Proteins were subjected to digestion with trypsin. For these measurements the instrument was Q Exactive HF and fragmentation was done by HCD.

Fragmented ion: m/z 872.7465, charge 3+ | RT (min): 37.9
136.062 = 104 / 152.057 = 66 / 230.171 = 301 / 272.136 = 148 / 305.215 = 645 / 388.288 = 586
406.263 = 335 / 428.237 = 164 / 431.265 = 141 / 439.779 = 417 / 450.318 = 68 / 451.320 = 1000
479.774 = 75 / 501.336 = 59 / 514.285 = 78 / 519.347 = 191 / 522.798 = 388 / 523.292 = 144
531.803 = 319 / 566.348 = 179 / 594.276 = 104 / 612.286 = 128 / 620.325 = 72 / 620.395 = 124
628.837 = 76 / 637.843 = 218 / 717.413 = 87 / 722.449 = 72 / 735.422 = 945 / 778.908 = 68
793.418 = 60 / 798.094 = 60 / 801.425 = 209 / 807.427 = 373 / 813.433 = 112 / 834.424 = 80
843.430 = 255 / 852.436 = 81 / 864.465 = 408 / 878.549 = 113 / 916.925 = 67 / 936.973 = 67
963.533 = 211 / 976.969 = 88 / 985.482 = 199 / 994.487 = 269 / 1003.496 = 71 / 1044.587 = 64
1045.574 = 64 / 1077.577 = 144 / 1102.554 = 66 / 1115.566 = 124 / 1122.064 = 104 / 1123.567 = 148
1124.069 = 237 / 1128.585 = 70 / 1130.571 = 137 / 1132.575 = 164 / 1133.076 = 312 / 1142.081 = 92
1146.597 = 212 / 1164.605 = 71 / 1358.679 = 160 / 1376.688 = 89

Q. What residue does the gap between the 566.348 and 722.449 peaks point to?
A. A difference of 156.101 is observed; it matches arginine (R), residue mass 156.101.

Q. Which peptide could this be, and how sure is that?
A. [TMTpro]-TLTDEVNS[Phospho]PDS[Phospho]DRRDK[TMTpro]
Match probability: 99%

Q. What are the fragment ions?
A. 272.136 = DR internal, 305.215 = cleaved tag, 406.263 = b1, 428.237 = DRR internal, 431.265 = y4-NH3^2, 439.779 = y4^2, 451.320 = y1, 501.336 = b2-H2O, 519.347 = b2, 531.803 = y6-H3PO4^2, 566.348 = y2, 620.395 = b3, 637.843 = y8-H3PO4^2, 717.413 = b4-H2O, 722.449 = y3, 735.422 = b4, 864.465 = b5, 878.549 = y4, 963.533 = b6, 1077.577 = b7, 1146.597 = b8-H3PO4, 1358.679 = b10-H3PO4

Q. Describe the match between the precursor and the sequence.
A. Computed m/z 872.7448, giving +1.9 ppm error.